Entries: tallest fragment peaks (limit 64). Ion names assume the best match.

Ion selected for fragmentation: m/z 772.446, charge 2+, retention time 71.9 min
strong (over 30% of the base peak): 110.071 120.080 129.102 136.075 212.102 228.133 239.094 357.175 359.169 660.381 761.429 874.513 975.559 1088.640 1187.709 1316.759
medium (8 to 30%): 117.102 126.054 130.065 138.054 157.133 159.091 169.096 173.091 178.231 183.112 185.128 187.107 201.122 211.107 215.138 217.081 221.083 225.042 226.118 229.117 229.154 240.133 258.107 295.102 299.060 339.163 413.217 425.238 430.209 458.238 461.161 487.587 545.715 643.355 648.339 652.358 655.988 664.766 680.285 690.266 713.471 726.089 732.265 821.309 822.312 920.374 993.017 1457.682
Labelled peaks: 120.08 imm(F); 211.11 b2-NH3; 228.13 b2; 339.16 b3-H2O; 357.18 b3; 643.36 y5-NH3; 652.36 b6-H2O; 660.38 y5; 761.43 y6; 874.51 y7; 975.56 y8; 1088.64 y9; 1187.71 y10; 1316.76 y11
Assignment: VQEVLTITPFQRL (very high, 99%)
Modifications: none | Calculated monoisotopic mass: 1542.8770 Da | Intensity explained: 40% | Source protein: Complement component C6 (C6, P13671) | Protein positions: 709-721 | Species: Homo sapiens | Precursor neutral mass: 1542.877 Da

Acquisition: Sampled organism(s): Homo sapiens. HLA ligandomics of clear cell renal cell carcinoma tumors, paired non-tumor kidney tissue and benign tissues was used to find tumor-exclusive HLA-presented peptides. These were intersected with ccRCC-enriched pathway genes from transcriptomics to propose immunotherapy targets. Experimental condition: material: tumor tissue; clinical group: clear cell renal cell carcinoma; extract: HLA class II peptides (Tü39 and L243 immunoprecipitation). Protease digestion: not performed. Instrument: LTQ Orbitrap, HCD.